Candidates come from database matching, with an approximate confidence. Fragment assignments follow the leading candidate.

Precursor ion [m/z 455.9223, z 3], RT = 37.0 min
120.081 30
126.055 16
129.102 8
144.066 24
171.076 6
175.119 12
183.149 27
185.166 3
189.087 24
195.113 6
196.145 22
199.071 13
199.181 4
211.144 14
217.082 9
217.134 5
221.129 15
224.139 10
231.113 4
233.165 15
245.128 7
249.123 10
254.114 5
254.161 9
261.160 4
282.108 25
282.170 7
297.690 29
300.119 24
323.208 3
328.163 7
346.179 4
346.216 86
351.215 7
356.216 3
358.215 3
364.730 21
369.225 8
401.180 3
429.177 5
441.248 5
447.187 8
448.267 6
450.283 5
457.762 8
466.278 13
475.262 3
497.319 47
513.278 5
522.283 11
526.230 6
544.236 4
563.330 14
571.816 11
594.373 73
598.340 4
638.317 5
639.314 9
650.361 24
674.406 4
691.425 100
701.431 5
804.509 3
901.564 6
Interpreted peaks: 691.425: y6, 346.216: y6 2+, 594.373: y5, 497.319: y4, 120.081: Imm-F, 297.690: y5 2+, 183.149: PL-CO internal, 189.087: a2, 300.119: b3-H2O, 221.129: TF-CO internal, 211.144: PL internal, 199.071: b2-H2O, 249.123: TF internal, 254.161: PR internal, 217.082: b2, 447.187: b4-H2O, 129.102: y1-H2O, 328.163: TFP-H2O internal, 351.215: PPR internal, 245.128: FP internal, 448.267: PPPR internal, 195.113: PP internal, 901.564: y8, 217.134: FP-CO internal, 346.179: TFP internal, 231.113: TF-H2O internal, 544.236: b5-H2O, 804.509: y7, 358.215: FPL internal
Top candidate: DTTFPLPPPRPK
Confidence in the match: 99%
PTMs: none | Chemical formula: C64H100N16O17 | Share of listed intensity explained: 64% | Backbone bonds with an ion: 6 of 11 | From protein: ADP-ribosylation factor-binding protein GGA1 (GGA1, Q9UJY5) | Organism: Homo sapiens | Precursor neutral mass: 1364.745 Da | Stretches of unproven order: D1-T2, T3-F4, P9-K12

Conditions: The sample was taken from Homo sapiens. Dissociation method: HCD.